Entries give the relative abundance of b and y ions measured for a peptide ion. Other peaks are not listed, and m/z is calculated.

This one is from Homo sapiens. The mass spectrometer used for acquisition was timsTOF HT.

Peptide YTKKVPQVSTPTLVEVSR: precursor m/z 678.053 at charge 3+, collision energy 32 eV
265.1183 229 b2
351.7109 347 y6^2+
361.2194 82 y3
393.2133 102 b3
423.2476 229 b7^2+
450.7611 477 y8^2+
472.7818 260 b8^2+
490.2620 426 y4
501.2849 384 y9^2+
516.2979 341 b9^2+
521.3082 271 b4
544.8010 195 y10^2+
566.8217 999 b10^2+
589.3304 517 y5
615.3481 130 b11^2+
620.3766 217 b5
665.8719 138 b12^2+
702.4145 155 y6
706.8908 155 y13^2+
717.4294 104 b6
722.4139 257 b13^2+
756.4250 164 y14^2+
771.9481 183 b14^2+
803.4622 265 y7
820.4725 226 y15^2+
845.4880 175 b7
884.5200 110 y16^2+
886.0037 116 b16^2+
900.5149 406 y8
929.5197 217 b17^2+
935.0438 181 y17^2+
944.5564 257 b8
1001.5626 138 y9
1031.5884 110 b9
1088.5946 260 y10
1132.6361 319 b10
1187.6631 87 y11

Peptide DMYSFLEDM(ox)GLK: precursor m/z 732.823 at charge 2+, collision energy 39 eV
247.0747 358 b2
260.1969 197 y2
317.2183 197 y3
410.1380 485 b3
464.2537 512 y4
497.1701 329 b4
579.2807 504 y5
644.2385 239 b5
708.3232 378 y6
757.3225 76 b6
821.4073 999 y7
968.4758 762 y8
1055.5078 629 y9
1218.5710 302 y10

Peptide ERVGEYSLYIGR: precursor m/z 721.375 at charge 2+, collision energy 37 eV
286.1510 999 b2
442.2408 666 b4
571.2834 583 b5
708.4039 472 y6
734.3468 402 b6
821.3788 402 b7
871.4672 375 y7
934.4629 694 b8
1000.5098 597 y8
1057.5312 791 y9
1097.5262 708 b9
1156.5997 763 y10
1267.6317 527 b11

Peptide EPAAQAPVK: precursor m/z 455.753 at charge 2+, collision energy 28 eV
343.2340 519 y3
414.2711 597 y4
542.3297 363 y5
613.3668 999 y6
665.3253 460 b7
684.4039 610 y7

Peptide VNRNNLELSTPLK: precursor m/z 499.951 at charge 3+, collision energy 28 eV
357.2496 650 y3
370.2197 950 b3
458.2973 471 y4
484.2627 357 b4
545.3293 585 y5
571.3016 593 b10^2+
598.3056 999 b5
642.8671 910 y11^2+
658.4134 666 y6
699.8886 219 y12^2+
711.3896 552 b6
787.4560 487 y7
840.4323 219 b7

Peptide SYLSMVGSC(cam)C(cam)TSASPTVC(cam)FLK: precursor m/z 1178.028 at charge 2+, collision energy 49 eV
260.1969 999 y2
364.1867 503 b3
407.2653 179 y3
451.2187 918 b4
567.2960 788 y4
582.2592 268 b5
681.3276 520 b6
738.3491 503 b7
825.3811 398 b8
864.4648 341 y7
951.4968 341 y8
1022.5339 292 y9
1246.4901 292 b11
1404.5592 430 b13
1491.5913 357 b14
1674.7284 650 y15

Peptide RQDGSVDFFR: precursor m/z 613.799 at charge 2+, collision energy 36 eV
400.1939 663 b3
457.2154 560 b4
469.2558 448 y3
544.2474 999 b5
584.2827 568 y4
643.3158 233 b6
758.3428 930 b7
827.4046 672 y7
905.4112 413 b8
942.4316 284 y8
1052.4796 388 b9
1070.4901 405 y9

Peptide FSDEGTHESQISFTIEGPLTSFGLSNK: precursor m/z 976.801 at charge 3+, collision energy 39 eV
261.1557 455 y2
348.1877 641 y3
350.1347 344 b3
387.6563 748 b7^2+
461.2718 465 y4
518.2933 223 y5
532.2928 999 y10^2+
536.1987 135 b5
559.7229 655 b10^2+
560.8035 446 y11^2+
616.2650 251 b11^2+
625.3248 488 y12^2+
659.7809 711 b12^2+
665.3617 590 y6
681.8668 311 y13^2+
732.3907 864 y14^2+
733.3151 390 b13^2+
752.3937 381 y7
783.8390 349 b14^2+
805.9249 251 y15^2+
840.3810 418 b15^2+
853.4414 604 y8
903.3479 283 b8
904.9023 214 b16^2+
933.4130 734 b17^2+
966.5255 242 y9
981.9395 349 b18^2+
990.3799 270 b9
1038.4814 228 b19^2+
1063.5782 581 y10
1089.0052 321 b20^2+
1118.4385 321 b10
1120.5997 679 y11
1132.5214 223 b21^2+
1206.0555 367 b22^2+
1231.5226 469 b11
1249.6423 367 y12
1290.1349 209 y24^2+
1291.1083 525 b24^2+
1318.5546 223 b12
1334.6243 316 b25^2+
1362.7263 242 y13
1391.1643 190 y26^2+
1465.6230 270 b13
1566.6707 163 b14

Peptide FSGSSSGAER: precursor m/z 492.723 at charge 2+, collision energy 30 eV
432.2201 310 y4
519.2521 645 y5
606.2842 999 y6
693.3162 628 y7
750.3376 831 y8
837.3697 424 y9

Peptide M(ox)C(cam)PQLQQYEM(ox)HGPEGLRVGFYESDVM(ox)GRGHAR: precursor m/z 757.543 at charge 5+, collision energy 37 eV
308.0733 558 b2
440.2365 791 y4
450.2350 830 y8^2+
533.1847 999 b4
551.2645 947 y10^2+
646.2687 700 b5
697.3175 558 y12^2+
774.3273 610 b6
799.3624 545 y14^2+
816.8338 532 b13^2+
966.4079 376 b16^2+
1065.4492 700 b8

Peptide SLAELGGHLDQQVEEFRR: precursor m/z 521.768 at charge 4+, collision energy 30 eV
546.2833 999 y8^2+
603.7968 603 y9^2+
607.3311 190 y4
660.3387 815 y10^2+
728.8682 299 y11^2+
736.3737 304 y5
757.3790 396 y12^2+
785.8896 247 y13^2+
842.4317 408 y14^2+

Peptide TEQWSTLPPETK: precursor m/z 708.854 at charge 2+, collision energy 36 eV
359.1561 178 b3
474.2558 280 y4
545.2354 240 b4
571.3086 999 y5
684.3926 124 y6
733.3151 66 b6
785.4404 150 y7
846.3992 88 b7
872.4724 204 y8
1058.5516 128 y9
1169.5474 48 b10
1186.6102 88 y10